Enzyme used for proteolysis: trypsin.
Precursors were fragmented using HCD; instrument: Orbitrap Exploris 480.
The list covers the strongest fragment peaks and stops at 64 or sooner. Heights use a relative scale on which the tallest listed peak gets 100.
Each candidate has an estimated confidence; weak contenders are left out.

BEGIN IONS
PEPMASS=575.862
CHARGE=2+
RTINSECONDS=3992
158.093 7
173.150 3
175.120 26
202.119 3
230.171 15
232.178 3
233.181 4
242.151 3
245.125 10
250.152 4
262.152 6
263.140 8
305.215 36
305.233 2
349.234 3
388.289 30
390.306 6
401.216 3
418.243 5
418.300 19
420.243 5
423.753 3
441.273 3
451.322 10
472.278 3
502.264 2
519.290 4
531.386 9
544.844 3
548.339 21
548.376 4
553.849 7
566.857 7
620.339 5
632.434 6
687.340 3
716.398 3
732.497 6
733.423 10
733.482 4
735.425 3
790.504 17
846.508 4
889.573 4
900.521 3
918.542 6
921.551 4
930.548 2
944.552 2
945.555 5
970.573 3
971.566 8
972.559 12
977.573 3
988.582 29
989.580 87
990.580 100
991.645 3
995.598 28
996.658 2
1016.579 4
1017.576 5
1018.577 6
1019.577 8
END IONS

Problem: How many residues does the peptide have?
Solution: The peptide has 8 residues.

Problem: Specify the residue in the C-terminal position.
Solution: Arginine (R)

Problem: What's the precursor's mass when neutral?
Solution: Taking the proton mass 1.00728 off the m/z and then multiplying by 2 gives 1149.709 Da.

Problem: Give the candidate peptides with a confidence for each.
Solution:
  [TMTpro]-LLTTGVSR: 0.99

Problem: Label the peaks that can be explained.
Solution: 175.12: y1 +R; 262.15: y2 +S; 418.24: y4 +GV; 519.29: y5 +T; 620.34: y6 +T; 733.42: y7 +L; 418.30: b1 +[TMTpro]-L; 531.39: b2 +L; 632.43: b3 +T; 733.48: b4 +T; 790.50: b5 +G; 889.57: b6 +V; 158.09: y1-NH3; 245.13: y2-NH3; 401.22: y4-NH3; 502.26: y5-NH3; 716.40: y7-NH3; 390.31: a1; 566.86: prec-H2O²⁺; 305.22: whole tag

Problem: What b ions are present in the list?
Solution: b1, b2, b3, b4, b5 and b6.

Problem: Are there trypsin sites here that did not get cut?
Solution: Missed cleavages: none.

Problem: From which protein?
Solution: Coronin-2B (Coro2b, Q8BH44), residues 237 to 244.